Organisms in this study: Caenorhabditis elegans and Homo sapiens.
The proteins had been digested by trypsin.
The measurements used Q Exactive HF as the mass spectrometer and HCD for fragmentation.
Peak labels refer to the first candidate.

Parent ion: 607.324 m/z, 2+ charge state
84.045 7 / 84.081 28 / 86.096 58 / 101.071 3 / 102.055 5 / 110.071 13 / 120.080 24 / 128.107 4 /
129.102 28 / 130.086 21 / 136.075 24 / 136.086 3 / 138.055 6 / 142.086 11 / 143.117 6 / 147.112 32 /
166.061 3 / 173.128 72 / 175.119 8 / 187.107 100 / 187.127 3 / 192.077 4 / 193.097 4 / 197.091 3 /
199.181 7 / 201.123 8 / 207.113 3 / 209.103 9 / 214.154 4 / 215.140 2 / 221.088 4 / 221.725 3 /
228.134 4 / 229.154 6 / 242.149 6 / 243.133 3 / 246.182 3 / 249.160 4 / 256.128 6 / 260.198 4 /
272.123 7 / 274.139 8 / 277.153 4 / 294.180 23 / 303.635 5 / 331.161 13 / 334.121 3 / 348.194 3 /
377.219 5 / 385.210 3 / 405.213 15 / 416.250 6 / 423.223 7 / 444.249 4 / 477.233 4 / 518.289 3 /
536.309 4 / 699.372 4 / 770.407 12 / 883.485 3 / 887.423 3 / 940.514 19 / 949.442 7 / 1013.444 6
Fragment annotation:
- immonium E-H2O, 84.045
- immonium K-NH3, 84.081
- immonium L/I, 86.096
- immonium E, 102.055
- immonium F, 120.080
- y1-H2O, 129.102
- y1-NH3, 130.086
- immonium Y, 136.075
- y1, 147.112
- int(GIA), 242.149
- b2-H2O, 256.128
- b2, 274.139
- y2-NH3, 277.153
- y2, 294.180
- b3, 331.161
- int(IAY), 348.194
- y3-H2O, 405.213
- a4, 416.250
- y3, 423.223
- b4, 444.249
- int(AYIE), 477.233
- y4, 536.309
- y5, 699.372
- y6, 770.407
- y7, 883.485
- y8, 940.514
Ranked matches:
1. SK[+58.0055]GIAYIEFK, probability 75%
Neutral mass: 1212.633 Da